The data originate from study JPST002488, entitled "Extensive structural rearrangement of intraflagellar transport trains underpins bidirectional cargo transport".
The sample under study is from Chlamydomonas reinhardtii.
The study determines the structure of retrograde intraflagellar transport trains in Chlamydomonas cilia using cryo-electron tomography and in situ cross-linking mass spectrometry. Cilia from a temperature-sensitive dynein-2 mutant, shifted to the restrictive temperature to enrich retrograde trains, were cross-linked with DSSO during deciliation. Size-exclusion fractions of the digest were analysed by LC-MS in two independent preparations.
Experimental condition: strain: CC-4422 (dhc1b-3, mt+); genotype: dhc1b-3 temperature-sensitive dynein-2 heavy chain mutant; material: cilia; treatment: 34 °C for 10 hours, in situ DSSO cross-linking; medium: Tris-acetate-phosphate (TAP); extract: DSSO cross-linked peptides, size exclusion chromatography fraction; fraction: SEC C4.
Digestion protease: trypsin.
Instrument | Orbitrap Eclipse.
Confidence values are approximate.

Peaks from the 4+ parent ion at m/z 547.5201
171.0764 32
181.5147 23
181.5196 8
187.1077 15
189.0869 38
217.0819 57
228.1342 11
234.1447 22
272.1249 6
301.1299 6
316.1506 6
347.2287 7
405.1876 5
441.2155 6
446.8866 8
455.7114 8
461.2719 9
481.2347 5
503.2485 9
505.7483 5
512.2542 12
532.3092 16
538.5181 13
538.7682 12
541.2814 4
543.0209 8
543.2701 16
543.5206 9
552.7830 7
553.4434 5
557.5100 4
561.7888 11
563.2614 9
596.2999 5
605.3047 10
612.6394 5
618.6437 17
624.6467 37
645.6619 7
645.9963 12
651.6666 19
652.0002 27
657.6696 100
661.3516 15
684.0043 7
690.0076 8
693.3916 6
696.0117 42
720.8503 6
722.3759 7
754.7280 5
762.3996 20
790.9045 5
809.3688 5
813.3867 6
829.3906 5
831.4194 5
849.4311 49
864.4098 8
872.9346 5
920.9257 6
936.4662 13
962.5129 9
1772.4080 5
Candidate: TDVGAYHKDHTLSTEANLSK
How sure: secure
Alternative assignments: none
Elemental formula: C93H147N27O34
Calculated monoisotopic mass: 2186.0604 Da
Mass error: -4.1 ppm
Share of listed intensity explained: 59%
Cleavages seen: 13 of 19
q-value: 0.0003
Source protein: Fe-hydrogenase assembly protein (HydG, Q6PSL4)
Taxon: Chlamydomonas reinhardtii
Ion assignments: 189.0869 a2; 217.0819 b2; 228.1342 int. NL; 234.1447 y2; 272.1249 int. DVG; 301.1299 int. YH; 316.1506 b3; 347.2287 y3; 446.8866 b12+++; 461.2719 y4; 532.3092 y5; 543.0209 precursor-H2O++++; 543.2701 precursor-NH3++++; 543.5206 precursor-NH3++++ isotope; 624.6467 y17+++; 657.6696 y18+++; 661.3516 y6; 696.0117 y19+++; 722.3759 y13++; 762.3996 y7; 790.9045 y14++; 831.4194 y8-H2O; 849.4311 y8; 920.9257 b17++; 936.4662 y17++; 962.5129 y9